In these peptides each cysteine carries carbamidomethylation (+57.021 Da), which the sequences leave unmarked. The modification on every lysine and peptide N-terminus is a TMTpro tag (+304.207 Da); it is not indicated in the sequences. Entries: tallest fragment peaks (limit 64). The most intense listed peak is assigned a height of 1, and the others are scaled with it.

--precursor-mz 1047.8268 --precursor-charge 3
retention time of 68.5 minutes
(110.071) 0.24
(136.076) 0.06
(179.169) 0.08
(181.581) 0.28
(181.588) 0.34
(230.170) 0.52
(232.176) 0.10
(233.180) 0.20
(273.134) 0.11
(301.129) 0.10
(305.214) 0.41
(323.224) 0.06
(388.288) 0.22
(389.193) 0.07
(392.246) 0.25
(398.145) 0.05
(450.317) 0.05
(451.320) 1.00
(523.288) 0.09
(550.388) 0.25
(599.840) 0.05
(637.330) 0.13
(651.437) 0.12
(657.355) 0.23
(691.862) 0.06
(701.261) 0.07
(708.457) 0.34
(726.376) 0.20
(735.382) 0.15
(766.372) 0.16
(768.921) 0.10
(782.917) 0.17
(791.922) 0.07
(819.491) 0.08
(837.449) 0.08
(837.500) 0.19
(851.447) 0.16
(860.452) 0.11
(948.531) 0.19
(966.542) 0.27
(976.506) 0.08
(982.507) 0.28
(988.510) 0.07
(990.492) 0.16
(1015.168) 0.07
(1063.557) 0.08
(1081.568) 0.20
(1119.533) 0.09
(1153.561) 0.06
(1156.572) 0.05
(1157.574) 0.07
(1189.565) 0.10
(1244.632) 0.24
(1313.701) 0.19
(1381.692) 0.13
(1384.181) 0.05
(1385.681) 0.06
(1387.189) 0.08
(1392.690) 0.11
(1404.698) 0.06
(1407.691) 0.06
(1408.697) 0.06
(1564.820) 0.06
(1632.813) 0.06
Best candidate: SMNEKDS(+79.97)SIHY(+79.97)DEEGTVK
Reliability: moderate, 70%
Could also be: SMNEKDSS(+79.97)IHY(+79.97)DEEGTVK, very weak, 15%; SMNEKDS(+79.97)S(+79.97)IHYDEEGTVK, very weak, 15%
Protein's organism: Plasmodium falciparum
Observed mass: 3140.459 Da
Fragment ions under the best match:
110.071 H immonium
136.076 Y immonium
305.214 cleaved tag
392.246 b1
451.320 y1
523.288 b2
550.388 y2
599.840 b5++
637.330 b3
651.437 y3
657.355 b6++
691.862 b7-H3PO4++
708.457 y4
735.382 b8-H3PO4++
766.372 b4
791.922 b9-H3PO4++
819.491 y5-H2O
837.500 y5
860.452 b10-H3PO4++
948.531 y6-H2O
966.542 y6
1015.168 precursor-H3PO4+++
1063.557 y7-H2O
1081.568 y7
1313.701 b6

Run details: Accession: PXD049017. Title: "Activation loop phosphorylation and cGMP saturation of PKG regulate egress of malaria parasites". Source organism: Plasmodium falciparum 3D7. Conditions of this sample: strain: 3D7; material: schizonts; treatment: compound 2 for 2 h then washout for 15 min; extract: phosphopeptides (SMOAC TiO2 and Fe-NTA), high pH reversed-phase fraction; tmt mix: PKG-GFP control, pkg T695A and pkg T695E lines (rapamycin treated), 3 biological x 2 technical replicates; fraction: 4. Digested with trypsin. Tandem mass spectra were obtained on Orbitrap Eclipse by means of HCD fragmentation.